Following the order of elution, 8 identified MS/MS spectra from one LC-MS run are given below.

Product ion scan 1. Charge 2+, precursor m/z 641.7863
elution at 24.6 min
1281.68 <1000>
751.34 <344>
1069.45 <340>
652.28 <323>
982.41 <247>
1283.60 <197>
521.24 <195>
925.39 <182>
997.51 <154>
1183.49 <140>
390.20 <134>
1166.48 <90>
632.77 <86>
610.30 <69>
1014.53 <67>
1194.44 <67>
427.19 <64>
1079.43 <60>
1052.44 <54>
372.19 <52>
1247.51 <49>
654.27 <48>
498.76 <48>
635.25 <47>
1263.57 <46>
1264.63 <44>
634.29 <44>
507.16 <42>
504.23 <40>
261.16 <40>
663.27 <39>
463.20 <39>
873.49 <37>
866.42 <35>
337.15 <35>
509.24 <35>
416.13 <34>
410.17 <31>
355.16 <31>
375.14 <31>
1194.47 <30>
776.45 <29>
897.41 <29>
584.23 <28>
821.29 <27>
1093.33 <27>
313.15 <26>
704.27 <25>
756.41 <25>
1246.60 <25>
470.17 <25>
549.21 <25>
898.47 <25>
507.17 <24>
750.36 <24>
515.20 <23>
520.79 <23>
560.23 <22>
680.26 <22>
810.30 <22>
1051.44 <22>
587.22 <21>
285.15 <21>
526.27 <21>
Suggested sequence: VNSGC(+71.04)VMMENK, probability 99%
Precursor error: +5.1 ppm
Protein's organism: Homo sapiens
Stretches of unproven order: N10-K11
Matched peaks: y_2 at 261.16, y_3-H2O at 372.19, y_3 at 390.20, y_7(2+) at 463.20, b_5-NH3 at 515.20, y_4 at 521.24, p-H2O(2+) at 632.77, y_5-NH3 at 635.25, y_5 at 652.28, y_6 at 751.34, y_7 at 925.39, y_8 at 982.41, y_9-H2O at 1051.44, y_9 at 1069.45, y_10-NH3 at 1166.48, y_10 at 1183.49

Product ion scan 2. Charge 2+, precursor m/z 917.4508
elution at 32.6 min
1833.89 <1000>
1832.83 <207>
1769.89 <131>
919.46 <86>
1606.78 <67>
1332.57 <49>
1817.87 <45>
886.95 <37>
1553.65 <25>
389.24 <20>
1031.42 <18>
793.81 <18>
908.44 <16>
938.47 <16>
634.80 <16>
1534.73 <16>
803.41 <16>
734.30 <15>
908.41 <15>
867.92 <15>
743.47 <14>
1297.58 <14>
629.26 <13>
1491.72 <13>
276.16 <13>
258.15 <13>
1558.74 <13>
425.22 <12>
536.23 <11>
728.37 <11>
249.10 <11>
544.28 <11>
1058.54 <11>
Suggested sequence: VENEDM(+15.99)NKDQILLEK, probability 90%
Precursor error: +2.4 ppm
Protein's organism: Homo sapiens
Stretches of unproven order: E2-N3, E4-D9, Q10-I11, E14-K15
Matched peaks: y_2-H2O at 258.15, y_2 at 276.16, y_3 at 389.24, y_6 at 743.47, y_14(2+) at 867.92, p-H2O(2+) at 908.44, b_11 at 1332.57, y_12 at 1491.72, b_13 at 1558.74, p at 1833.89

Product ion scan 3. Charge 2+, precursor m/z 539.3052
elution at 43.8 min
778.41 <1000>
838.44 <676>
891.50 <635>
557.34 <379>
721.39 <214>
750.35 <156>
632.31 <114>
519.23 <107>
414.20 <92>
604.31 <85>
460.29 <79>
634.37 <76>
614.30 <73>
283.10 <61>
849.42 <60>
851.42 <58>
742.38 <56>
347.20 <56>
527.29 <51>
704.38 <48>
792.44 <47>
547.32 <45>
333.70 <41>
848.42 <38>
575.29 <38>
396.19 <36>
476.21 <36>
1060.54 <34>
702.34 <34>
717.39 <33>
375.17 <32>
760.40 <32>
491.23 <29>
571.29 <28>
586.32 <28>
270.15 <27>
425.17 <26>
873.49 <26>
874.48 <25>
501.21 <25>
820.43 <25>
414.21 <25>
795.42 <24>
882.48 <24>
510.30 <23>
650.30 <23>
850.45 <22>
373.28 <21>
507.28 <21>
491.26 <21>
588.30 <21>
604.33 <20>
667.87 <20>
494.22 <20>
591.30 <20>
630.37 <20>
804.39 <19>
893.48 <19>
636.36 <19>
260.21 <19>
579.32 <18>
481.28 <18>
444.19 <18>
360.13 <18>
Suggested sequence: SVIGSSC(+71.04)LIK, probability 99%
Precursor error: +5.4 ppm
Protein's organism: Homo sapiens
Stretches of unproven order: S1-V2, L8-K10
Matched peaks: y_3 at 373.28, int. SC(+71.04)L at 375.17, y_4 at 547.32, y_5 at 634.37, y_6 at 721.39, y_7-H2O at 760.40, y_7 at 778.41, y_8-H2O at 873.49, y_8 at 891.50

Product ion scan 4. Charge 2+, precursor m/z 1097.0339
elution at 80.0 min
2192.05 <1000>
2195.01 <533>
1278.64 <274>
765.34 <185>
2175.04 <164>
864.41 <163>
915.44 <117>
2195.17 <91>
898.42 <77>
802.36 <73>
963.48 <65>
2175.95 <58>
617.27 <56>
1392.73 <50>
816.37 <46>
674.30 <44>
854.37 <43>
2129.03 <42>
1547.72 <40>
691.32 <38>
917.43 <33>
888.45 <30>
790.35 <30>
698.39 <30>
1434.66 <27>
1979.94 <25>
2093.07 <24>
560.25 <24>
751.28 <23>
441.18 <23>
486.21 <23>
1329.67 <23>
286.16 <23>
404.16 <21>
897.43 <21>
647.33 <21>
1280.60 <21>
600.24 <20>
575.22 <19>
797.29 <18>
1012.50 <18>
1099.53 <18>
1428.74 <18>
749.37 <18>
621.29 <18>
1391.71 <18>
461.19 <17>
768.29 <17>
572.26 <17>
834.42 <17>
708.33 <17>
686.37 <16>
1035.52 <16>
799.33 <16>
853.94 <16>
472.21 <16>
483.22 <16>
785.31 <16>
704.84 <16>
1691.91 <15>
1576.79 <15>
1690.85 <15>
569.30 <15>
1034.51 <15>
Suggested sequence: VNAAM(+15.99)NGQLPFAVVGSMDEVK, probability 99%
Precursor error: -3.3 ppm
Protein's organism: Homo sapiens
Stretches of unproven order: V1-N2, A3-M5, M17-K21
Matched peaks: int. NAAM(+15.99) at 404.16, b_5-NH3 at 486.21, b_6-NH3 at 600.24, b_6 at 617.27, y_5 at 621.29, b_7 at 674.30, y_6 at 708.33, y_7 at 765.34, b_8-NH3 at 785.31, b_8 at 802.36, y_8 at 864.41, b_9-H2O at 897.43, b_9-NH3 at 898.42, b_9 at 915.44, y_9 at 963.48, b_10 at 1012.50, y_10 at 1034.51, y_10 isotope at 1035.52, y_12 at 1278.64, b_13 at 1329.67, y_13 at 1391.71, b_14 at 1428.74, y_15 at 1576.79, y_16 at 1690.85, y_19 at 1979.94

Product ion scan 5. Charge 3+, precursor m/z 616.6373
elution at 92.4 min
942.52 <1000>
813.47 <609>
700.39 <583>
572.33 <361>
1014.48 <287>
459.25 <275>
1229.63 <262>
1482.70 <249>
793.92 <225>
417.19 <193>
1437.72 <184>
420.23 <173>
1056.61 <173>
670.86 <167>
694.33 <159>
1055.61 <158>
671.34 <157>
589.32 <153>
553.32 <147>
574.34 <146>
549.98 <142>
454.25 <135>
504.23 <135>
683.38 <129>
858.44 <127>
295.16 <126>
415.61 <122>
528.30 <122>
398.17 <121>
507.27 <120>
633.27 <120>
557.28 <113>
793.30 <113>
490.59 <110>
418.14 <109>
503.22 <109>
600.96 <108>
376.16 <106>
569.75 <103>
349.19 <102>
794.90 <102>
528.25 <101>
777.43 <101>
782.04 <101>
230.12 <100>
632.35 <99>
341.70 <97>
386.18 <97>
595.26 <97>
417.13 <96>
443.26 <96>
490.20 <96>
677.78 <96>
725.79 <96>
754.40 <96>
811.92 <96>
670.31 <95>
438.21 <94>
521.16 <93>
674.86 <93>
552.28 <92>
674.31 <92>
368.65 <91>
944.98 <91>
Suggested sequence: MMLDQC(+71.04)LELQLFHR, probability 99%
Precursor error: +0.5 ppm
Protein's organism: Homo sapiens
Stretches of unproven order: M1-Q5, F12-R14
Matched peaks: y_3(2+) at 230.12, y_2-NH3 at 295.16, int. DQC(+71.04) at 418.14, y_3 at 459.25, y_8(2+) at 528.30, y_4 at 572.33, y_5 at 700.39, b_6 at 793.30, y_6 at 813.47, y_7 at 942.52, y_8 at 1055.61, y_8 isotope at 1056.61, y_9 at 1229.63

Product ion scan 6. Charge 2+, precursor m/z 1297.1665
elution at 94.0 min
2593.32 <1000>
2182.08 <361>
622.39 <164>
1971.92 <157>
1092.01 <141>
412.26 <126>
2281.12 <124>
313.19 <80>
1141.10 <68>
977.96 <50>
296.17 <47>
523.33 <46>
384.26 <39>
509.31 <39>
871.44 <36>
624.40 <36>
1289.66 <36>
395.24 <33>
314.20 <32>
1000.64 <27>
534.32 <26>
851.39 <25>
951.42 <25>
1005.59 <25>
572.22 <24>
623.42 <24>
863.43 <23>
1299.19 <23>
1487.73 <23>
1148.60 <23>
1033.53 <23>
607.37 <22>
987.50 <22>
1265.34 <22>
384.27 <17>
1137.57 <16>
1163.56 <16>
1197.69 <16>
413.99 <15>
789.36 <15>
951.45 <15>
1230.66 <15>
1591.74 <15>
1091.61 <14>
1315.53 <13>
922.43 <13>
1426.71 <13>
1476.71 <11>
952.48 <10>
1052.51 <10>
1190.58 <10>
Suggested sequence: AQLVPLPPSTYVEFTVSGTDC(+71.04)VAK, probability 90%
Precursor error: +1.5 ppm
Protein's organism: Homo sapiens
Stretches of unproven order: A1-L3, P7-Y11, V12-V16, S17-K24
Matched peaks: b_3 at 313.19, a_4 at 384.26, b_4-NH3 at 395.24, b_4 at 412.26, b_5 at 509.31, b_6 at 622.39, y_8 at 851.39, y_18-NH3(2+) at 977.96, y_13 at 1426.71, y_18 at 1971.92, y_20 at 2182.08, y_21 at 2281.12, p at 2593.32

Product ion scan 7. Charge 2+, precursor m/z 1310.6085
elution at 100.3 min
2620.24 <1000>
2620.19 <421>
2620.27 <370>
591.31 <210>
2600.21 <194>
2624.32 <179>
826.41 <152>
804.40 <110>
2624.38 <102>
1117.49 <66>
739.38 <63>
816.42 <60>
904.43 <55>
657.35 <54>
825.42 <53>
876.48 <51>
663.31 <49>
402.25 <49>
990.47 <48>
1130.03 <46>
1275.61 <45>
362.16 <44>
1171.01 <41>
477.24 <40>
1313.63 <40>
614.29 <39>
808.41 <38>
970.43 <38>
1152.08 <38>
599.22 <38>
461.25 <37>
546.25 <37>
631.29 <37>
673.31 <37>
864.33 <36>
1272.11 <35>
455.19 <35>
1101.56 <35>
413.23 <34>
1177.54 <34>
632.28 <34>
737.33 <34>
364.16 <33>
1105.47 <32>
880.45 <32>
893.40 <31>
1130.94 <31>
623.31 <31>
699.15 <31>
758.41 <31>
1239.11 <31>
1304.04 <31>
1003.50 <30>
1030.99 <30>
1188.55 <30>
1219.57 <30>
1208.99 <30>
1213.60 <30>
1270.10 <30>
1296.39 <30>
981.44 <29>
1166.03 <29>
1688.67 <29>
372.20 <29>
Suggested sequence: MVMISLEGEDGLDEIYSFSESLR, probability 90%
Precursor error: -2.3 ppm
Protein's organism: Homo sapiens
Stretches of unproven order: M1-M3, I4-E7, G8-E9, G11-L12, D13-E14, I15-Y16, S17-F18, S19-R23
Matched peaks: b_3 at 362.16, y_5 at 591.31, b_6-H2O at 657.35, y_11(2+) at 673.31, b_7 at 804.40, y_7 at 825.42, b_9 at 990.47, y_9 at 1101.56, b_10 at 1105.47, y_20(2+) at 1130.03, y_10-NH3 at 1213.60, b_12 at 1275.61

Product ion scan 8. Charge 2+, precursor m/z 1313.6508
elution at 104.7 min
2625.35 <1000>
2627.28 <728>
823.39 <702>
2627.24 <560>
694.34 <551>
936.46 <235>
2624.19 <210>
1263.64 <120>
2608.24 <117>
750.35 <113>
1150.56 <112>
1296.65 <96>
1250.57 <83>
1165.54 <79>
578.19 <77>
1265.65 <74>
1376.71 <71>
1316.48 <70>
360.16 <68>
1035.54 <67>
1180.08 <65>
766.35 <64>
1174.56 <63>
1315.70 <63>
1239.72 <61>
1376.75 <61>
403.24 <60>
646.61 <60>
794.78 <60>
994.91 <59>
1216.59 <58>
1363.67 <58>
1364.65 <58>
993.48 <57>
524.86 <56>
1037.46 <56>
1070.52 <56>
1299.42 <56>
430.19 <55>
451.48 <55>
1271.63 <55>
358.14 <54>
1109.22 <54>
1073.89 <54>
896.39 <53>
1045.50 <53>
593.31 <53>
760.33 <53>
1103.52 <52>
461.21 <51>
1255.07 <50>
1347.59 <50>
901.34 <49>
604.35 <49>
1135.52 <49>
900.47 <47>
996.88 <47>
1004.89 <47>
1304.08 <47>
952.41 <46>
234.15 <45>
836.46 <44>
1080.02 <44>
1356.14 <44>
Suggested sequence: EVM(+15.99)FLNELEEILDVIEPSEFSK, probability 90%
Precursor error: +3.8 ppm
Protein's organism: Homo sapiens
Stretches of unproven order: E1-N6, E7-E10, P17-K22
Matched peaks: b_3-H2O at 358.14, y_6 at 694.34, b_6 at 750.35, y_7 at 823.39, y_8 at 936.46, y_9 at 1035.54, b_9-H2O at 1103.52, y_10 at 1150.56, b_10 at 1250.57, y_11 at 1263.64, b_11 at 1363.67, y_12 at 1376.71

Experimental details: Sample source (organism): Homo sapiens. Sample conditions: material: cerebral cortex; clinical group: Alzheimer disease; extract: sarkosyl-insoluble fraction. enzyme=trypsin. MS used: timsTOF Pro.